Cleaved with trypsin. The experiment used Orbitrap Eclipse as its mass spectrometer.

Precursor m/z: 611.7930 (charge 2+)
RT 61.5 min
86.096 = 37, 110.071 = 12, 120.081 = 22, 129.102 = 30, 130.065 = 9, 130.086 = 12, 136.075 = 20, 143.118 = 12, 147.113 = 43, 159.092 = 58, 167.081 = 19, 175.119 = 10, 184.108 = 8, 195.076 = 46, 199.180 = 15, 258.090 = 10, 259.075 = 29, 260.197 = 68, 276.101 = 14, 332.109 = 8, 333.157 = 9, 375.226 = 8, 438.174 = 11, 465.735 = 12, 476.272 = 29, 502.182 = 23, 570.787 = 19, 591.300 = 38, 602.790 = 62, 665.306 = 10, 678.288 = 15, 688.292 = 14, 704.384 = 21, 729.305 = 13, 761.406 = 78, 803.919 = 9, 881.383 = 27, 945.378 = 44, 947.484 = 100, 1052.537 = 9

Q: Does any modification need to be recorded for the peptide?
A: Modified: yes (oxidation on M2).

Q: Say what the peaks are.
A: 147.113 -> y1, 260.197 -> y2, 375.226 -> y3, 476.272 -> y4, 591.300 -> y5, 704.384 -> y6, 761.406 -> y7, 947.484 -> y8, 276.101 -> b2, 129.102 -> y1-H2O, 130.086 -> y1-NH3, 465.735 -> y8-NH3^2, 258.090 -> b2-H2O, 259.075 -> b2-NH3, 729.305 -> b6-H2O, 945.378 -> b8-H2O, 602.790 -> precursor-H2O^2, 332.109 -> internal DTD, 86.096 -> imm L/I, 159.092 -> imm W

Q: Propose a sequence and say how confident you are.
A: QM(ox)WGLDTDIK
Chance of being right: 99%
Close rivals: none close

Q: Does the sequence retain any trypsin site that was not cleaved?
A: None present.